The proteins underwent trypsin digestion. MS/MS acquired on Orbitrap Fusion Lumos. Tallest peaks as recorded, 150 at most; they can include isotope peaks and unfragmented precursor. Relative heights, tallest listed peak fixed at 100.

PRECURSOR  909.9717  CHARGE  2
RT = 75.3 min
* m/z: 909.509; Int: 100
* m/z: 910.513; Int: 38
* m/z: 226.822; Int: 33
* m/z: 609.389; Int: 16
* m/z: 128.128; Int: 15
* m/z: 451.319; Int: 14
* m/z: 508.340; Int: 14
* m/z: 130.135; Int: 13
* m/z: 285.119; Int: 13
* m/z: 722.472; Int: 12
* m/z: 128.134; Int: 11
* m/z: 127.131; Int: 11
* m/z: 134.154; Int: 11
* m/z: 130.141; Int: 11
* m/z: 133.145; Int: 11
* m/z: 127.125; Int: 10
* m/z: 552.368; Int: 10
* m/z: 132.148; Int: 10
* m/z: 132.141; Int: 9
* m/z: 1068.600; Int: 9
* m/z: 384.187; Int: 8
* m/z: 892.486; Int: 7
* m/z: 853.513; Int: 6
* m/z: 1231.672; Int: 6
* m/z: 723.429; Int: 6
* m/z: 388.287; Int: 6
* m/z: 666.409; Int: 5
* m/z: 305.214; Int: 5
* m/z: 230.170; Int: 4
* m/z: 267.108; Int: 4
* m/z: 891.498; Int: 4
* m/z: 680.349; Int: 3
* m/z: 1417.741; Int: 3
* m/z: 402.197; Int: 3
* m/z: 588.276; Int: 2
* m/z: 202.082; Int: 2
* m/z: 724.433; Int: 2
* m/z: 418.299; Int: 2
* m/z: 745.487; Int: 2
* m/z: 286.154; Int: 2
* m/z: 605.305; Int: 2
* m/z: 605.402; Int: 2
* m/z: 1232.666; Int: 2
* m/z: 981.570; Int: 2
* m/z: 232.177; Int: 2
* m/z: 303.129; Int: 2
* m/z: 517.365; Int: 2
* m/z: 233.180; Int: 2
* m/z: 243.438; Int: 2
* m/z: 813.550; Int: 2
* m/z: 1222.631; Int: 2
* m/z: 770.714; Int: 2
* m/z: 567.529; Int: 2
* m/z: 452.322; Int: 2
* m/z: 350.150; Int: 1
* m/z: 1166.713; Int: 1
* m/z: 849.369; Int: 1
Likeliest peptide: NSTVWYSQMLTGK(tmtpro)
Chance of being right: 99%
PTMs: a TMTpro tag on K13
Elemental formula: C75[13C]7H128N18[15N]2O24S
Error: -1.0 ppm
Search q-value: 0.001
Protein: beta-lactamase (Bd3212, Q6MIE8)
Protein positions: 128-140
Organism: Bdellovibrio bacteriovorus
Measured neutral mass: 1817.929 Da
Order taken from the database: N1-S2
Peak labels:
  451.319 y1
  508.340 y2
  609.389 y3
  722.472 y4
  853.513 y5
  981.570 y6
  1068.600 y7
  1231.672 y8
  1417.741 y9
  202.082 b2
  303.129 b3
  402.197 b4
  588.276 b5
  285.119 b3-H2O
  384.187 b4-H2O
  286.154 int VW
  350.150 int WY
  305.214 cleaved tag
  127.125 reporter ion
  127.131 reporter ion
  128.128 reporter ion
  128.134 reporter ion
  130.135 reporter ion
  130.141 reporter ion
  132.141 reporter ion
  132.148 reporter ion
  133.145 reporter ion
  134.154 reporter ion
  452.322 y1 M+1
  1232.666 y8 M+1